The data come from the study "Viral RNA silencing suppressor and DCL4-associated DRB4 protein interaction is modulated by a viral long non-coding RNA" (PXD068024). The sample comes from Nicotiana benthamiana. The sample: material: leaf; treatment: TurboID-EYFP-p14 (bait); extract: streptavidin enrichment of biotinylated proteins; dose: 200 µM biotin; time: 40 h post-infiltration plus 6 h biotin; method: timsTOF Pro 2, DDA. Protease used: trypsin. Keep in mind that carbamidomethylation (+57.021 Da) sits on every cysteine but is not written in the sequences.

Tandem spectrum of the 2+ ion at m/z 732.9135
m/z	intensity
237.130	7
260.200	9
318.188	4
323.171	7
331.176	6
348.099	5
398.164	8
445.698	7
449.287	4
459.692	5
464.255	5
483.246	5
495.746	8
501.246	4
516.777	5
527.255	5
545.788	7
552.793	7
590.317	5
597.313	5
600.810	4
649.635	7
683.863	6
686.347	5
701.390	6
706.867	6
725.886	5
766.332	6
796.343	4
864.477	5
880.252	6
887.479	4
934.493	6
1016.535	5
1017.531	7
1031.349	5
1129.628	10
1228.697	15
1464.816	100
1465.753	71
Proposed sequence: HVVLENVQNATLK (weak, 50%); or HVVLENVQNATIK (weak, 50%)
Mass alone cannot separate the I and L versions.
Marked peaks for the first candidate: b2 237.13, y2 260.20, b3-H2O 318.19, b4 449.29, b10++ 552.79, y8 887.48, y9 1016.54, y10 1129.63, y11 1228.70, precursor 1464.82